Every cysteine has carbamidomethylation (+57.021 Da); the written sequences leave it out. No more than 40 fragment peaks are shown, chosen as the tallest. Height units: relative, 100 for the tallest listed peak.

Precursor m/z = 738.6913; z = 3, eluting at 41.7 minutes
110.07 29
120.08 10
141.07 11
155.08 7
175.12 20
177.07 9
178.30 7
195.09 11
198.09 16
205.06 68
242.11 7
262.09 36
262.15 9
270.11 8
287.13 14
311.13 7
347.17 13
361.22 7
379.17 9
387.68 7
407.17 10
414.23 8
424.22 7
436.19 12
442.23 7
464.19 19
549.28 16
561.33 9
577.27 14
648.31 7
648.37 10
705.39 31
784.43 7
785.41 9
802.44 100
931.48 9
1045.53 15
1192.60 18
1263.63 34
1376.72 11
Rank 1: M(ox)GGIGPDGHIAFNEPGSSLVSR
Certainty: 99%
PTMs: oxidation on M1; Theoretical neutral mass: 2213.0535 Da; Precursor error: -0.7 ppm; Explained intensity: 79%; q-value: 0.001; Measured neutral mass: 2213.052 Da; Termini: one end was not made by the enzyme
Labelled peaks:
110.07 29 imm H
120.08 10 imm F
141.07 11 b2-CH4SO
155.08 7 internal-GP
175.12 20 y1
177.07 9 a2
178.30 7 unassigned
195.09 11 internal-GH
198.09 16 b3-CH4SO
205.06 68 b2
242.11 7 internal-PGS
262.09 36 b3
262.15 9 y2
270.11 8 internal-GPD
287.13 14 unassigned
311.13 7 unassigned
347.17 13 unassigned
361.22 7 y3
379.17 9 unassigned
387.68 7 unassigned
407.17 10 internal-PDGH
414.23 8 unassigned
424.22 7 unassigned
436.19 12 unassigned
442.23 7 internal-PGSSL
464.19 19 unassigned
549.28 16 unassigned
561.33 9 y5
577.27 14 unassigned
648.31 7 unassigned
648.37 10 y6
705.39 31 y7
784.43 7 y8-H2O
785.41 9 y8-NH3
802.44 100 y8
931.48 9 y9
1045.53 15 y10
1192.60 18 y11
1263.63 34 y12
1376.72 11 y13

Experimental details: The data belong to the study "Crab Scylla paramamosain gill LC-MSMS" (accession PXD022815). In terms of species, the sample is from Scylla paramamosain. Protease: trypsin. Tandem mass spectra were obtained on Orbitrap Fusion Lumos by means of HCD fragmentation.